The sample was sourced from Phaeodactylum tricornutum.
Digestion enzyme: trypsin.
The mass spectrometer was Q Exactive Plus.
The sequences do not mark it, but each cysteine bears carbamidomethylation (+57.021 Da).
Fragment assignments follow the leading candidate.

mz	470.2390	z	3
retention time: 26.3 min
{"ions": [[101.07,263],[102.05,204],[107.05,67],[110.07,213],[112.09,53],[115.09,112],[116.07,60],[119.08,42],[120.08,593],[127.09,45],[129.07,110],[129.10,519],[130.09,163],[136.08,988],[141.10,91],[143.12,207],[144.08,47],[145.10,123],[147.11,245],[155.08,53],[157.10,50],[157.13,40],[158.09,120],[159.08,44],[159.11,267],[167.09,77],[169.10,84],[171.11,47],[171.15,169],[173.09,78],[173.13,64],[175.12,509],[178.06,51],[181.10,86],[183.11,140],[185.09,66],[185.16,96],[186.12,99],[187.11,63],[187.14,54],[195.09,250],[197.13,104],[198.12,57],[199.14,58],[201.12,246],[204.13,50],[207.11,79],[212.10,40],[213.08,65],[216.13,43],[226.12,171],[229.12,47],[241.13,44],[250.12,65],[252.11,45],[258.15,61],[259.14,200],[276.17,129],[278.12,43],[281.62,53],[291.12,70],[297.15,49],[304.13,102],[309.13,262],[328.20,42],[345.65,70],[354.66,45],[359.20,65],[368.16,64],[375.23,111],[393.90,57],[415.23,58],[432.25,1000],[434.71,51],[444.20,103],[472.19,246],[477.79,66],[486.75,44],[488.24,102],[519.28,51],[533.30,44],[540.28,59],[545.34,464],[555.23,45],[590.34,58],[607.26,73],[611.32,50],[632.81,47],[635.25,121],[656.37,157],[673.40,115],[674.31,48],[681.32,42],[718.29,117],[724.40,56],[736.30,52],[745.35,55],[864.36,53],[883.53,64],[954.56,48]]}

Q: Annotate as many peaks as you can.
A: {"101.07": "immonium Q", "110.07": "immonium H", "112.09": "immonium R-17", "129.10": "int(GV-28)", "136.08": "immonium Y", "143.12": "int(LG-28)", "157.10": "int(GV)", "158.09": "y1-17", "167.09": "a2", "171.11": "int(LG)", "173.13": "int(VT-28)", "175.12": "y1", "183.11": "int(VT-18)", "195.09": "b2", "201.12": "int(VT)", "252.11": "int(HN)", "259.14": "y2-17", "276.17": "y2", "291.12": "b3-18", "309.13": "b3", "328.20": "y6-18^2", "375.23": "y3", "415.23": "y4-17", "432.25": "y4", "444.20": "a4", "472.19": "b4", "545.34": "y5", "607.26": "a5", "635.25": "b5", "656.37": "y6-17", "673.40": "y6", "718.29": "b6-18", "736.30": "b6", "864.36": "b7"}

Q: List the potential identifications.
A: GHNYYTQLGVTR
Assignment confidence: 99%
Alternative assignments: none

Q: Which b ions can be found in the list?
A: b2, b3, b4, b5, b6 and b7.

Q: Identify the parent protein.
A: J domain-containing protein (PHATRDRAFT_43061, B7FQH8), residues 68 to 79.

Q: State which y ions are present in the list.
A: y1, y2, y3, y4, y5 and y6.

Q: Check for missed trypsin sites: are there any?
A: No missed cleavages.